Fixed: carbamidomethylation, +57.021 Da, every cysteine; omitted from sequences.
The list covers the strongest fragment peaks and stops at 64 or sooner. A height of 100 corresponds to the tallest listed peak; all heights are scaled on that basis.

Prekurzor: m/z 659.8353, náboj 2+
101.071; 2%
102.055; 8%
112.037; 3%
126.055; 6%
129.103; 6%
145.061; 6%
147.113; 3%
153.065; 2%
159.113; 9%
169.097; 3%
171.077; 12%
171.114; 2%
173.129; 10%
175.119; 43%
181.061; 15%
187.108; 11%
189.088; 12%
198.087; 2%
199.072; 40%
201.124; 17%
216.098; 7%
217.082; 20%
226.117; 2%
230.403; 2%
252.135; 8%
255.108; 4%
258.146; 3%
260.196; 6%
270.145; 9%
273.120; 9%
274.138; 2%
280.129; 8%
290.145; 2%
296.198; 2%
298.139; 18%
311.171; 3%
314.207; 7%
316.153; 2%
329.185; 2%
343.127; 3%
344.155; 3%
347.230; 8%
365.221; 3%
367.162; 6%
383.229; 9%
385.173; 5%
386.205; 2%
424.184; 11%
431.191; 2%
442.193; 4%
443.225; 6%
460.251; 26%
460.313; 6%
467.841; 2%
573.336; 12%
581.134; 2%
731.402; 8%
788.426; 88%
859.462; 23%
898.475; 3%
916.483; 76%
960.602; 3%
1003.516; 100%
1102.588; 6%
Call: ESVSGAGASIGLDR (prob. 0.99)
Modified residues: none | Formula: C53H91N17O22 | Monoisotopic mass: 1317.6525 Da | Mass error: +2.7 ppm | Bond coverage: 10 of 13 | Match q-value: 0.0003 | Source protein: Histidine--tRNA ligase (hisS, S5ZN09) | Neutral mass: 1317.656 Da
Assignments: 1003.516 (y11) | 788.426 (y8) | 916.483 (y10) | 175.119 (y1) | 199.072 (b2-H2O) | 460.251 (y4) | 859.462 (y9) | 217.082 (b2) | 298.139 (b3-H2O) | 201.124 (int(SI)) | 189.088 (a2) | 573.336 (y5) | 187.108 (int(SV)) | 173.129 (int(SI-CO)) | 273.120 (y2-NH3) | 159.113 (int(SV-CO)) | 102.055 (a1) | 731.402 (y7) | 216.098 (int(SGA)) | 1102.588 (y12) | 145.061 (int(SG)) | 443.225 (y4-NH3) | 385.173 (b4-H2O) | 442.193 (b5-H2O) | 169.097 (int(SV-H2O)) | 898.475 (y10-H2O) | 258.146 (int(SIG)) | 316.153 (b3) | 386.205 (y3-NH3) | 290.145 (y2) | 198.087 (int(SGA-H2O)) | 171.114 (int(IG)) | 329.185 (int(GASI)) | 274.138 (int(SVS))

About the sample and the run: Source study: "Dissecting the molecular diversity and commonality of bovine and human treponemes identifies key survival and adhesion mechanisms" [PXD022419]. The sample: organism: Treponema pedis; material: cell pellet. Digestion was done with trypsin. Measurements were performed with Q Exactive as the instrument.